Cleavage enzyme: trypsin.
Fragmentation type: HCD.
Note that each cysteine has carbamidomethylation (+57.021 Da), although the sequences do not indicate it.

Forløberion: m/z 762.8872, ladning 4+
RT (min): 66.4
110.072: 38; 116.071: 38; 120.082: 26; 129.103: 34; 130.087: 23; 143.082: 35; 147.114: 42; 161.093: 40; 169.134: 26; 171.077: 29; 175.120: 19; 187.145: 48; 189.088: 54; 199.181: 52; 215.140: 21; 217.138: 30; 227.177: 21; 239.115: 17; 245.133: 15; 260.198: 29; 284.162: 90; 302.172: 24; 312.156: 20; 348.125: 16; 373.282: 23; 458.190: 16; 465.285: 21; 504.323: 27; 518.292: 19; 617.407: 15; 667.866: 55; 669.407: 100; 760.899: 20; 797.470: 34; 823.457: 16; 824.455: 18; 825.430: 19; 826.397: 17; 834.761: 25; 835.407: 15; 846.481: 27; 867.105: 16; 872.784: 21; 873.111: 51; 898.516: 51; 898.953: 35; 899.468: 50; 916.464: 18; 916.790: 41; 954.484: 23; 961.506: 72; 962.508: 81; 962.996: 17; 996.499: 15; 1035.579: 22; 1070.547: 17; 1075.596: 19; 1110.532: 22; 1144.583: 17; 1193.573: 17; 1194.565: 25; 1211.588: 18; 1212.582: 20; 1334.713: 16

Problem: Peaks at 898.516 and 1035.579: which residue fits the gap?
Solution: For a gap of 137.063, the match is histidine (H), with residue mass 137.059.

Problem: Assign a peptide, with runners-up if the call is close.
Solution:
- STLMDTLFNTKFEGEPTTHTQPGVQLR (0.99)

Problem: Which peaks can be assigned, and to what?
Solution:
175.120	y1
669.407	y6
797.470	y7
898.516	y8
1035.579	y9
518.292	y9++
1334.713	y12
667.866	y12++
760.899	y14++
825.430	y15++
898.953	y16++
962.996	y17++
1070.547	y19++
872.784	y23+++
916.464	y24+++
189.088	b2
302.172	b3
826.397	b22+++
954.484	y17-NH3++
171.077	b2-H2O
284.162	b3-H2O
161.093	a2
187.145	internal TL-CO
215.140	internal TL
217.138	internal LM-CO
239.115	internal TH
245.133	internal LM
348.125	internal MDT
110.072	imm(H)
120.082	imm(F)

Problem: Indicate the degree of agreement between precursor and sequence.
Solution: Compared with the calculated m/z (762.8828), the error amounts to +5.7 ppm.

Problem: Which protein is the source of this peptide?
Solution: Septin (Septin6, A0A8I6AA08, Rattus norvegicus), residues 56 to 82 (not unique: other genes encoding it, 1).

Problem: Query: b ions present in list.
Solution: b2, b3 and b22.